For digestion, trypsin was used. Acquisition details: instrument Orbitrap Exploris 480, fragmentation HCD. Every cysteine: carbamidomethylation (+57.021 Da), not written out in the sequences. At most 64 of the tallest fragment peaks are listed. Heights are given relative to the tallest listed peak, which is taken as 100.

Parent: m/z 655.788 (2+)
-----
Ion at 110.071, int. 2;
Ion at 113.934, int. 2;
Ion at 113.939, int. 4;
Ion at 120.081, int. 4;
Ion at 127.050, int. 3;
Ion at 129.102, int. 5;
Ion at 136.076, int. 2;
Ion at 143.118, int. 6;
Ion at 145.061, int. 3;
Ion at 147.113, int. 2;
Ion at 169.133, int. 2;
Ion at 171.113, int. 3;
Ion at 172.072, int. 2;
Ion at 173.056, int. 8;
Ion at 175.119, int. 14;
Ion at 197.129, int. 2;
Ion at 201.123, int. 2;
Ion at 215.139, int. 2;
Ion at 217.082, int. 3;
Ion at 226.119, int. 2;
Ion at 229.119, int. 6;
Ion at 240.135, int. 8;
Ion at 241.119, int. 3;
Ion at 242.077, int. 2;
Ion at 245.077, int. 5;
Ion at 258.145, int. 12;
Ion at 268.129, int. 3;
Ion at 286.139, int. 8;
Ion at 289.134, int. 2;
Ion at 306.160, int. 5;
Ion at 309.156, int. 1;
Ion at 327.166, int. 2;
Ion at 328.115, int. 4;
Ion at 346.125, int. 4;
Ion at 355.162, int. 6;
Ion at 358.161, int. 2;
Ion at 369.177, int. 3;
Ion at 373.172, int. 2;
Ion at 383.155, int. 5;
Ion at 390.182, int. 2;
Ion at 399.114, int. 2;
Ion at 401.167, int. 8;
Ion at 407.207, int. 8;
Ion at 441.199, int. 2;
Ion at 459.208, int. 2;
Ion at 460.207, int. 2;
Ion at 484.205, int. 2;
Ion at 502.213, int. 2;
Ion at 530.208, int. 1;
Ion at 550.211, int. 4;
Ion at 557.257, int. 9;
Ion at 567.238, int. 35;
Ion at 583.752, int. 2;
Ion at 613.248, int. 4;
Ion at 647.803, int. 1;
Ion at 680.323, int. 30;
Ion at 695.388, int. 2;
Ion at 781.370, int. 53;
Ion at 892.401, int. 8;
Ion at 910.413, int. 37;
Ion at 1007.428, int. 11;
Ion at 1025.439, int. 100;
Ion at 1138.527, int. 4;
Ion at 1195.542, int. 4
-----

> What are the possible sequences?
1. N[Deamidated]GIDETICTMR	0.99

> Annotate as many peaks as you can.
[(143.118, "internal GI-CO"), (145.061, "a2"), (171.113, "internal GI"), (173.056, "b2"), (175.119, "y1"), (197.129, "internal TI-H2O"), (201.123, "internal ID-CO"), (215.139, "internal TI"), (217.082, "internal DE-CO"), (229.119, "internal ID"), (245.077, "internal DE"), (258.145, "a3"), (268.129, "b3-H2O"), (286.139, "b3"), (289.134, "y2-NH3"), (306.160, "y2"), (328.115, "internal DET-H2O"), (346.125, "internal DET"), (358.161, "internal IDE"), (373.172, "a4"), (383.155, "b4-H2O"), (390.182, "y3-NH3"), (401.167, "b4"), (407.207, "y3"), (459.208, "internal IDET"), (502.213, "a5"), (530.208, "b5"), (550.211, "y4-NH3"), (567.238, "y4"), (613.248, "b6-H2O"), (680.323, "y5"), (781.370, "y6"), (892.401, "y7-H2O"), (910.413, "y7"), (1007.428, "y8-H2O"), (1025.439, "y8"), (1138.527, "y9"), (1195.542, "y10")]

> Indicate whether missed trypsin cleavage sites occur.
Zero.

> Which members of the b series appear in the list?
b2, b3, b4 and b5.

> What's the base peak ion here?
The ion y8 gives the peak at m/z 1025.439; it corresponds to the last 8 residues (DETICTMR), charge 1+.

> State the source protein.
Glycinin G1 (GY1, P04776, Glycine max), residues 310 to 320; the same sequence is also encoded elsewhere (other genes: 2).